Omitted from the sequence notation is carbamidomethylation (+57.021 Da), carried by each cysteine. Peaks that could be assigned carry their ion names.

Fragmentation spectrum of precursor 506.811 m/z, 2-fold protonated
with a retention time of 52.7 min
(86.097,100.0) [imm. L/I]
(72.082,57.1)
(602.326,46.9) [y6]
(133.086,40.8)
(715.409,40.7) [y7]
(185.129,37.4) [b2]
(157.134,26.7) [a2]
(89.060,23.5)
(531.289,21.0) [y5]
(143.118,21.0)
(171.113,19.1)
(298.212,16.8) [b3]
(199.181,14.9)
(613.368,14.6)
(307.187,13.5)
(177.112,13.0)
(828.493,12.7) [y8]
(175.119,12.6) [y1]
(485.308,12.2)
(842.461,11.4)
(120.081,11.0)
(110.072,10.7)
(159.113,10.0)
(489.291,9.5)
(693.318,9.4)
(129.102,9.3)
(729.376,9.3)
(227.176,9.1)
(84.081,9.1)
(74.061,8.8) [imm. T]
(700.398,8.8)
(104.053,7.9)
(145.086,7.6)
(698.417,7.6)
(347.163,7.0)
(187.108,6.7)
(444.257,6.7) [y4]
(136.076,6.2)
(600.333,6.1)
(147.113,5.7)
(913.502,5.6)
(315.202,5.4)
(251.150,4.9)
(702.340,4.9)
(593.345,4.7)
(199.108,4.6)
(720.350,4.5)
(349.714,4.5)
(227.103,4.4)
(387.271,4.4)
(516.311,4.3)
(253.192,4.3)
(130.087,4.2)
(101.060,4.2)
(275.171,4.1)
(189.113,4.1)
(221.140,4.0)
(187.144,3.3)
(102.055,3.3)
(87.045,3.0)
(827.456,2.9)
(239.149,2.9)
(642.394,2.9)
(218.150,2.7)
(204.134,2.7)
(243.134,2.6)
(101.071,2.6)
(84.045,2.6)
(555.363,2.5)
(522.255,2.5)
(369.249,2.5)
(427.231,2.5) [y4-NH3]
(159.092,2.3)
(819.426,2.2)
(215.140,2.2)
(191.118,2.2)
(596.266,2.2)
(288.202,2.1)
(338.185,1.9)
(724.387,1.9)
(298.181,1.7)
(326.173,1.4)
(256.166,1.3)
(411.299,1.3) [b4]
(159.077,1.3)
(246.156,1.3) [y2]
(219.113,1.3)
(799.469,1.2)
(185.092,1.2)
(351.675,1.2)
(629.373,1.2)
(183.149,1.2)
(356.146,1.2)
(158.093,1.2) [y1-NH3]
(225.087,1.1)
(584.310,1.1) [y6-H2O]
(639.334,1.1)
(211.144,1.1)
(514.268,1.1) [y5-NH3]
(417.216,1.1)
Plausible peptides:
1) ALIIASPTAR 99%
Modifications: none; Intensity explained: 38%; Bonds covered: 7 of 9; Stretches of unproven order: A1-L2, P7-T8

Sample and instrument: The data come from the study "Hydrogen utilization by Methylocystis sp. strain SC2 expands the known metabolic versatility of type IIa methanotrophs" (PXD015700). Sample: Methylocystis hydrogenophila. The sample: strain: SC2; material: cells. Proteins were proteolysed with trypsin. Instrument used: Q Exactive.